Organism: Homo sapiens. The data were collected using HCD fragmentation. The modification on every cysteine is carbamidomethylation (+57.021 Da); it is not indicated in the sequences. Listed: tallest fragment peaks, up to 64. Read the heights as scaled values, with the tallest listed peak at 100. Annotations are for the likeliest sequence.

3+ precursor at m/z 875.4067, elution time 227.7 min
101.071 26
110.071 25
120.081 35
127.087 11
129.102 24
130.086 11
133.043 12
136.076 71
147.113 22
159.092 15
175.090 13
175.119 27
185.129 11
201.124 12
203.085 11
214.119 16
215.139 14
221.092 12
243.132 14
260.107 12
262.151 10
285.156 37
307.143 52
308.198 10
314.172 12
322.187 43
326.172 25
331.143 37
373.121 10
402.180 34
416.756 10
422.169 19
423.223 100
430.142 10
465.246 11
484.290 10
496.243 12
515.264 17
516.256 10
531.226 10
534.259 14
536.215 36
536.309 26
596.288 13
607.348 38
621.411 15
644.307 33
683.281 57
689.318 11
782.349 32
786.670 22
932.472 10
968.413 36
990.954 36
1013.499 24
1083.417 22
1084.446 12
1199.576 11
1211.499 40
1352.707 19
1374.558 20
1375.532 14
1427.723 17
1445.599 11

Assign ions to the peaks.
147.113 y1 +K, 307.143 y2 +C, 422.169 y3 +D, 536.215 y4 +N, 683.281 y5 +F, 782.349 y6 +V, 968.413 y8 +GE, 1211.499 y11 +GAD, 1374.558 y12 +Y, 1445.599 y13 +A, 990.954 y18^2+, 203.085 b2 +AM, 331.143 b3 +Q, 402.180 b4 +A, 515.264 b5 +L, 644.307 b6 +E, 129.102 y1-H2O, 130.086 y1-NH3, 175.090 a2, 185.129 int. AL, 215.139 int. LE-CO, 221.092 int. YG, 243.132 int. LE, 260.107 int. MQ, 308.198 int. PPL, 314.172 int. ALE, 326.172 int. PLD, 423.223 int. PPLD, 536.309 int. PPLDI, 607.348 int. PPLDIA, 101.071 Q immonium, 120.081 F immonium, 133.043 C(cam) immonium, 136.076 Y immonium

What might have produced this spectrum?
1. AMQALEPPLDIAYGADGEVFNDCK (firm)

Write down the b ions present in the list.
b2, b3, b4, b5 and b6.

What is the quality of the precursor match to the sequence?
We calculate m/z 875.4051, so the error is +1.8 ppm.

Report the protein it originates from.
Mitochondria-eating protein (SPATA18, Q8TC71), residues 429 to 452.

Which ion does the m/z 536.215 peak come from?
The signal at m/z 536.215 is annotated y4: the last 4 residues (NDCK), charge 1+.